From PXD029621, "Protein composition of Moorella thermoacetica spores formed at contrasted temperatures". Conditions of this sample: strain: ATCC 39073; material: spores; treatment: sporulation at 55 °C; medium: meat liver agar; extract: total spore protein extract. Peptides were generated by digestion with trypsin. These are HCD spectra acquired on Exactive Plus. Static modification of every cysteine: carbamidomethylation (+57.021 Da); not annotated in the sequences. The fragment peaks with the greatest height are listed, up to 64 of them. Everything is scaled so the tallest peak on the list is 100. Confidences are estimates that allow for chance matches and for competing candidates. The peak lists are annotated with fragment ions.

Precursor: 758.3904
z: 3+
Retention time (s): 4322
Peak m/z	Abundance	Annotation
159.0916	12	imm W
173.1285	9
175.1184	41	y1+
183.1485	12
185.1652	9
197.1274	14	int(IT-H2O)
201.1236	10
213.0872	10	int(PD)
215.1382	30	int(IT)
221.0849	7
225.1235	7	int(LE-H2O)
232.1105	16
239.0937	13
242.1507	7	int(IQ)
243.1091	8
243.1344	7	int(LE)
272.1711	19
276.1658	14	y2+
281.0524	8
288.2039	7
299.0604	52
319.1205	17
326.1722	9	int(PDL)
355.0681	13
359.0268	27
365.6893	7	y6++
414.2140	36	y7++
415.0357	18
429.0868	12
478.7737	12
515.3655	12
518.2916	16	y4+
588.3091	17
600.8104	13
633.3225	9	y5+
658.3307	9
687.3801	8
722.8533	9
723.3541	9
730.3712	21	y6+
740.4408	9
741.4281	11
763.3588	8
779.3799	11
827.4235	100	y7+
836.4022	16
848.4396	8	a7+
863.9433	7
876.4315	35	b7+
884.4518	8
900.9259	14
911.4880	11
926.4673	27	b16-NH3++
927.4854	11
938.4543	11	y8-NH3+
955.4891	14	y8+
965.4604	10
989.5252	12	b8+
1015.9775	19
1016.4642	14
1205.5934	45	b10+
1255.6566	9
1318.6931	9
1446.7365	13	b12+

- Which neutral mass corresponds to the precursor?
  Mass (neutral) 2272.149 Da, computed as (m/z − 1.00728) × 3.

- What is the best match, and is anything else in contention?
  SRFEWGLITDIQPPDLETR (confidence 0.99)

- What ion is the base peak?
  What appears at m/z 827.4235 is y7+, namely the last 7 residues (PPDLETR), charge 1+.